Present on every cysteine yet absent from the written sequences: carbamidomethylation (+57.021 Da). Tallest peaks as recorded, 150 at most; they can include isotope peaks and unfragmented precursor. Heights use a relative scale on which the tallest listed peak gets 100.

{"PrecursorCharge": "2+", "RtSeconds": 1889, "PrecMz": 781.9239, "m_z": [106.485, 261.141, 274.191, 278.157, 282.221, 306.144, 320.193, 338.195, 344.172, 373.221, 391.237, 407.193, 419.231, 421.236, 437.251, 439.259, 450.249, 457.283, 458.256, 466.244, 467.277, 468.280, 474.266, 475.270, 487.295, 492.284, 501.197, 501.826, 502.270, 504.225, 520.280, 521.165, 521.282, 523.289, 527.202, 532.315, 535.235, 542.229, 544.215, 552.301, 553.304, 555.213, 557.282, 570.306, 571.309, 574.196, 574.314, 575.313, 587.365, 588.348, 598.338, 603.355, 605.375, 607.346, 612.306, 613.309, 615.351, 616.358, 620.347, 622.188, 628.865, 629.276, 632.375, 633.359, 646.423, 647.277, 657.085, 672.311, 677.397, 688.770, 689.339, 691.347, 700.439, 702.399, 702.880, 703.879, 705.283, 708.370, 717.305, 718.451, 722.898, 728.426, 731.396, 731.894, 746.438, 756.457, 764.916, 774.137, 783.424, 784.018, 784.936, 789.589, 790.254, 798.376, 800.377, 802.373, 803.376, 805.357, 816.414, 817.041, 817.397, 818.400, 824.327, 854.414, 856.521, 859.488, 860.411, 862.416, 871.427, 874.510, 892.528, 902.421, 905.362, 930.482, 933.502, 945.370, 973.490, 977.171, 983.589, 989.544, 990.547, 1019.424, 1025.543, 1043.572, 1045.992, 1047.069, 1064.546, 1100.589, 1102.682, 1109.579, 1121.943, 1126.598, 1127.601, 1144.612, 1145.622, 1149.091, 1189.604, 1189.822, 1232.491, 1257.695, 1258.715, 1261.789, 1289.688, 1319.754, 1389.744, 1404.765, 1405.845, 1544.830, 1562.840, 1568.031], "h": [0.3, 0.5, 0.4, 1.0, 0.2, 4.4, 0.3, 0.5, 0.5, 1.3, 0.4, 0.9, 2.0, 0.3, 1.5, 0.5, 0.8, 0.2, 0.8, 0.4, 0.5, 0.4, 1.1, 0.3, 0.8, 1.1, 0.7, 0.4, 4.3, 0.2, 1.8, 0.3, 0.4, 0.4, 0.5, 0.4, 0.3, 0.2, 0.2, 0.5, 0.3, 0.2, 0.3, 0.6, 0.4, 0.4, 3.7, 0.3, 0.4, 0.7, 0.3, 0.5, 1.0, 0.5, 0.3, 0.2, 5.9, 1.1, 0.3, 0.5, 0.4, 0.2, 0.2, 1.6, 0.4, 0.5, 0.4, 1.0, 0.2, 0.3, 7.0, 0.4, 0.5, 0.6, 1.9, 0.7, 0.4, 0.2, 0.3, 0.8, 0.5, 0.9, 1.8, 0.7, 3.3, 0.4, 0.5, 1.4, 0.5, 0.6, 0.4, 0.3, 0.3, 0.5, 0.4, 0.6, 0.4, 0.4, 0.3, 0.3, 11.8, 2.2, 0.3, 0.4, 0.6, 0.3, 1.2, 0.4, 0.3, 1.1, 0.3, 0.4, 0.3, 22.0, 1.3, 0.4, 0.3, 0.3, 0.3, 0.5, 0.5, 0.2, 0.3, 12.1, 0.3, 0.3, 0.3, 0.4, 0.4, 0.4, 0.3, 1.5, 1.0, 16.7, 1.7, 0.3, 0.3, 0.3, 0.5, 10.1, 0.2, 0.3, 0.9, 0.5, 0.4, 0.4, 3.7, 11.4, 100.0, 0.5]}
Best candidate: TGFITILQN[+0.9840]HYVR 98%
Modifications: deamidation on N9
Elemental formula: C72H111N19O20
Calculated mass: 1561.8253 Da
Mass error: +5.1 ppm
Intensity explained: 78%
Cleavages seen: 11 of 12
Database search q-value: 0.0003
Measured neutral mass: 1561.833 Da
Assignments:
y2 274.191
b3 306.144
a4 391.237
b4 419.231
y3 437.251
a5 492.284
b5-H2O 502.270
b5 520.280
b5 isotope 521.282
internal-QN[+0.9840]HY 544.215
y4-NH3 557.282
y4 574.314
y4 isotope 575.313
b6-H2O 615.351
b6-H2O isotope 616.358
y10-H2O^2+ 620.347
b6 633.359
y5-NH3 672.311
y5 689.339
y11^2+ 702.880
a7 718.451
y12-NH3^2+ 722.898
b7-H2O 728.426
y12^2+ 731.396
y12^2+ isotope 731.894
b7 746.438
y6-NH3 800.377
y6 817.397
y6 isotope 818.400
b8 874.510
y7 930.482
b9 989.544
b9 isotope 990.547
y8 1043.572
b10-NH3 1109.579
b10 1126.598
b10 isotope 1127.601
y9 1144.612
y9 isotope 1145.622
y10 1257.695
y11 1404.765
prec 1562.840

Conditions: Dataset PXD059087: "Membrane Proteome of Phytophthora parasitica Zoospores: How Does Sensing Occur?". Species sampled: Phytophthora nicotianae. Sample conditions: material: zoospore flagella membrane fraction; time: zoospore stage; medium: V8 liquid medium, then 2% water agar for 7 days, zoospores released in water; extract: membrane-enriched (Mem-PER), SDS-PAGE gel band in-gel tryptic digest. Digestion was done with trypsin. MS/MS acquired on timsTOF Pro.